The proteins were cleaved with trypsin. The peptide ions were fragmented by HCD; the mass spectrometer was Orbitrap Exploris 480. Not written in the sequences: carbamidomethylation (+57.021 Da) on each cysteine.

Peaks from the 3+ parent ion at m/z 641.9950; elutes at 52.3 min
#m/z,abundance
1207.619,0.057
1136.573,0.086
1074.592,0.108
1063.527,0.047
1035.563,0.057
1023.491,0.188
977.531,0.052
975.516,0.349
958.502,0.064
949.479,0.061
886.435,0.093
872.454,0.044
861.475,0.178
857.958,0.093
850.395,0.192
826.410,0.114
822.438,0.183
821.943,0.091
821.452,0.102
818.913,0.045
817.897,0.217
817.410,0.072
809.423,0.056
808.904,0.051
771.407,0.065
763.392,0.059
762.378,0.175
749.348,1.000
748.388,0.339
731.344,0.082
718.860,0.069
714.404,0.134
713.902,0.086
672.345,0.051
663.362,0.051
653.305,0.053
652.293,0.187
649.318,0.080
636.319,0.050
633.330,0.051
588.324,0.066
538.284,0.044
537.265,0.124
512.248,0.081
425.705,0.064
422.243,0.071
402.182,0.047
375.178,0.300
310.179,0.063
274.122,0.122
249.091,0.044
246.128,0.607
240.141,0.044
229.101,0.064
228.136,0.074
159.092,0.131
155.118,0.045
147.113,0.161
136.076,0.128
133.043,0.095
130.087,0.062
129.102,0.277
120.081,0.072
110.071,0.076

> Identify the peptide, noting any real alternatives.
{"KVYEEVLNVTPN(deam)DGFAK": "99%"}

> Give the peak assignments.
- 147.113: y1
- 422.243: y4
- 537.265: y5
- 652.293: y6
- 749.348: y7
- 375.178: y7^2
- 850.395: y8
- 425.705: y8^2
- 949.479: y9
- 649.318: b5
- 748.388: b6
- 861.475: b7
- 975.516: b8
- 1074.592: b9
- 588.324: b10^2
- 129.102: y1-H2O
- 130.087: y1-NH3
- 731.344: y7-H2O
- 958.502: b8-NH3
- 636.319: prec-NH3^3
- 228.136: internal LN
- 120.081: imm F
- 136.076: imm Y

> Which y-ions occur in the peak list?
y1, y4, y5, y6, y7, y8 and y9.

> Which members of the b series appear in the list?
b5, b6, b7, b8, b9 and b10.

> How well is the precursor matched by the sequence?
We calculate m/z 641.9948, so the error is +0.3 ppm.

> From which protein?
Aspartyl/asparaginyl beta-hydroxylase (Asph, Q8BSY0), residues 458 to 474.